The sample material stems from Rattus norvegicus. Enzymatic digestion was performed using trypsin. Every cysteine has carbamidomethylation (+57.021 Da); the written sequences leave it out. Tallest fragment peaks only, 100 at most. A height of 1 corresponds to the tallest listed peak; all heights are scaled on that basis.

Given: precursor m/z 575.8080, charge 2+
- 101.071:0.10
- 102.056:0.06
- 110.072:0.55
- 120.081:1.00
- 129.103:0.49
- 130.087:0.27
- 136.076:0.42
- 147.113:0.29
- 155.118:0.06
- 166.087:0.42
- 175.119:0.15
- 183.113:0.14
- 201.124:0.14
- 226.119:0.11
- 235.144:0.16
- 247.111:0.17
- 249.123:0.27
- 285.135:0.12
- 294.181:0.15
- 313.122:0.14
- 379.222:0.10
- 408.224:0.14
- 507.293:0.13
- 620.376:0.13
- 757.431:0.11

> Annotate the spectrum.
y1 +K = 147.113, y2 +F = 294.181, y3 +N = 408.224, y4 +V = 507.293, y5 +L = 620.376, y6 +H = 757.431, y6++ = 379.222, b2 +VM[+15.9949] = 247.111, y1-H2O = 129.103, y1-NH3 = 130.087, b2-CH4SO = 183.113, int FH = 285.135, immonium H = 110.072, immonium F = 120.081

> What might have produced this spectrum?
VM[+15.9949]FHLVNFK, secure, 99%

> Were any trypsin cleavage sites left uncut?
No site was missed.

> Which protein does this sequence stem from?
Alpha-2u globulin (Mup4l4, F7EMS3), residues 120 to 128 (shared; other genes: 6).